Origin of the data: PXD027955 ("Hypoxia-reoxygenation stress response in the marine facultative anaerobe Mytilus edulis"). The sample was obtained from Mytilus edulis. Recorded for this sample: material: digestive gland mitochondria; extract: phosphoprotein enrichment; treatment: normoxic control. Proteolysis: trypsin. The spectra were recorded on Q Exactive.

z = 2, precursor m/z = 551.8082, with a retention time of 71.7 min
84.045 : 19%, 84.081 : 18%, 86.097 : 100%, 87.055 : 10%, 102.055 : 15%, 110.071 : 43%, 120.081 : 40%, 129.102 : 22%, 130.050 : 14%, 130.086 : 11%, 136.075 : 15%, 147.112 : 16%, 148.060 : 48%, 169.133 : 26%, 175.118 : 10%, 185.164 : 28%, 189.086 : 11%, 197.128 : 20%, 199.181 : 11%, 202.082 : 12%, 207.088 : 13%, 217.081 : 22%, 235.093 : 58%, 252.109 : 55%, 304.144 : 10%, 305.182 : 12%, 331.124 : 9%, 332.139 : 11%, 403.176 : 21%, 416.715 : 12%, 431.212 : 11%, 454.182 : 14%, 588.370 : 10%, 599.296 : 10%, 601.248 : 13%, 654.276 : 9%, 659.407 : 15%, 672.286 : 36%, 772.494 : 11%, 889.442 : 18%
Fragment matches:
mz,ion
86.097,imm(L/I)
129.102,y1-H2O
84.045,imm(E-H2O)
84.081,imm(K-NH3)
147.112,y1
659.407,y7
102.055,imm(E)
202.082,b2
305.182,y3
130.086,y1-NH3
772.494,y8
588.370,y6
87.055,a1
331.124,b3
Best hit: NSELAALVASK
Confidence: 0.99
Modifications: none | Chemical formula: C47H83N13O17 | Precursor error: -1.0 ppm | Share of listed intensity explained: 33% | Protein: PSMD1 (MEDL_53871, A0A8S3UG90) | Position in protein: 57-67 | Order not shown by the fragments: N1-S2, A6-V8, A9-S10